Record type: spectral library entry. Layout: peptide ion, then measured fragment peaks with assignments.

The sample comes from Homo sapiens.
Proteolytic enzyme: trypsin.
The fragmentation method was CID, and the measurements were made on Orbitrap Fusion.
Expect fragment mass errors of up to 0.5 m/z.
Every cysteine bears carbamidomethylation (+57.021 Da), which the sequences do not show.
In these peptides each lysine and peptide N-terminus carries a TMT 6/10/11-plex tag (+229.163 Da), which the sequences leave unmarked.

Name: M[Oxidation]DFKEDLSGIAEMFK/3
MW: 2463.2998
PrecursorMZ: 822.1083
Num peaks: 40
376.3 3 y1
523.3 4 y2
588.9 12
620.8 11 b6²⁺
654.4 3 y3
717.6 3
721.1 3 b8²⁺
749.6 2
774.0 4
783.4 3 y4
789.1 2
792.3 4
795.0 6
801.0 100
802.3 3
804.1 2
805.9 3 b10²⁺
809.4 3
811.5 2
841.5 3 b11²⁺
854.5 4 y5
855.5 2 y5+i
861.4 2
874.1 4
906.2 4 b12²⁺
940.5 2
953.3 2
964.0 5
971.8 3
987.1 6 y13²⁺
987.8 3
1044.4 3
1111.7 2 y8
1114.7 2
1121.9 2
1122.9 3
1124.0 3
1154.6 3
1224.7 6 y9
1225.7 2 y9+i
How sure: very strong, 99%

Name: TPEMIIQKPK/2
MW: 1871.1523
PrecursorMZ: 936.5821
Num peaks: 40
331.2 10 b1
473.3 42 y2
557.4 10 b3
657.6 9
688.4 14 b4
700.6 18 b8²⁺
771.7 100 y9²⁺
801.4 19 b5
802.5 7 b5+i
822.0 10
830.6 30 y3
849.0 9
853.3 19
858.1 35
859.2 8
881.2 10
903.6 9
907.5 10
909.8 11
911.9 26
914.7 58 b6
915.5 9 b6+i
918.5 9
927.8 20 precursor-H2O²⁺
941.7 11 y4-NH3
958.7 25 y4
1042.7 24 b7
1069.7 11
1071.8 29 y5
1184.9 8 y6
1215.8 8
1316.0 12 y7
1399.9 36 b8
1401.0 12 b8+i
1542.0 45 y9
1543.1 21 y9+i
1643.0 7
1715.1 17
1716.1 14
1717.0 10
How sure: very strong, 99%

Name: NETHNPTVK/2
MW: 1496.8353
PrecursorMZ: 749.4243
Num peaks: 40
376.3 35 y1
445.3 12 a2
473.3 24 b2
574.4 14 b3
657.6 13
666.1 49
667.2 13
670.5 18
672.2 13
673.4 100 y4
674.5 20 y4+i
684.8 16
705.5 11
709.2 14
711.4 34 b4
712.2 12 b4+i
713.1 26
717.3 33
718.4 32
721.0 14
722.2 22
723.1 24
726.7 44
727.6 69
729.4 22
731.2 71
732.1 58
736.5 17
737.2 12
740.3 43 precursor-H2O²⁺
741.1 39
787.5 29 y5
825.5 62 b5
826.4 29 b5+i
924.6 14 y6
1025.6 18 y7
1026.7 14 y7+i
1122.6 17 b8
1339.7 13
1340.7 18
How sure: very strong, 99%

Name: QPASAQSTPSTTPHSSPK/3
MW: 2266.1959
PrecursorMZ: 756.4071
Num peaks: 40
358.2 33 b1
376.3 12 y1
397.9 23
432.4 23
441.4 65 y6²⁺
473.4 45 y2
492.2 17
560.4 27 y3
634.5 68 y10²⁺
635.4 13
647.5 30 y4
648.5 16 y4+i
684.7 34 y11²⁺ or b12-H2O²⁺
685.4 12
724.7 21
728.7 15 y12²⁺
729.7 16
735.9 100
737.1 22
738.5 38
739.3 27
742.0 35
744.6 65
784.5 20 y5
812.5 19 b6
854.5 18 b15²⁺
881.6 88 y6
882.6 38 y6+i
889.1 22 b16-H2O²⁺
897.9 11 b16²⁺ or y16-H2O²⁺
955.8 66 y17²⁺
956.7 22
982.6 18 y7
1000.5 56 b8
1001.5 32 b8+i
1002.7 16
1267.8 15 y10
1268.7 12 y10+i
1386.7 36 b12
1387.7 16 b12+i
How sure: very strong, 99%